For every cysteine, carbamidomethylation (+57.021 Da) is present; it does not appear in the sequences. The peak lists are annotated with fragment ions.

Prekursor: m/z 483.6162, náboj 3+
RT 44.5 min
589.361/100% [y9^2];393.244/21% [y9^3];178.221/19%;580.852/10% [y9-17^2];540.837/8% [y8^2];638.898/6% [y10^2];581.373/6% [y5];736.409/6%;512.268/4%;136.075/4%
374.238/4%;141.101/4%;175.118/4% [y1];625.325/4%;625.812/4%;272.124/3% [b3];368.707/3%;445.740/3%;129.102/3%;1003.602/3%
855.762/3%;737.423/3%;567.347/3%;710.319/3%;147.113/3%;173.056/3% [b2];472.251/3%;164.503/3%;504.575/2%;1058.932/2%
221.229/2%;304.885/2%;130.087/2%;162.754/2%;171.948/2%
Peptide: GDVPTK[GG]RPPVLR
Conf.: strong
Mods: a diglycine remnant of ubiquitin on K6 | Elemental formula: C63H109N21O18 | Precursor mass error: +0.6 ppm | Bonds covered: 5 of 11 | Protein match: Large ribosomal subunit protein eL8 (RPL7A, P62424) | Species: Homo sapiens | Residues whose order the peaks leave open: G1-D2, T5-R7, P8-L11

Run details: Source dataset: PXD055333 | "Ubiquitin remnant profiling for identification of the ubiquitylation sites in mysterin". The origin of the sample is Homo sapiens. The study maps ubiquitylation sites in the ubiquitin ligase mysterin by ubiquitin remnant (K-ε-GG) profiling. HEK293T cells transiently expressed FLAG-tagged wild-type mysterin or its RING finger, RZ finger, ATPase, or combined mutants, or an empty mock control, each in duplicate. HEK293T lysates trypsin-digested; K-ε-GG ubiquitin remnant peptides enriched (PTMScan kit); EASY-nLC 1200 C18 120-min gradient; Orbitrap Fusion Lumos DDA, HCD 30%. Sample conditions: strain: HEK293T; material: cells; extract: K-ε-GG ubiquitin remnant peptide enrichment. The protease used was trypsin. The fragmentation method was HCD, and the measurements were made on Orbitrap Fusion Lumos.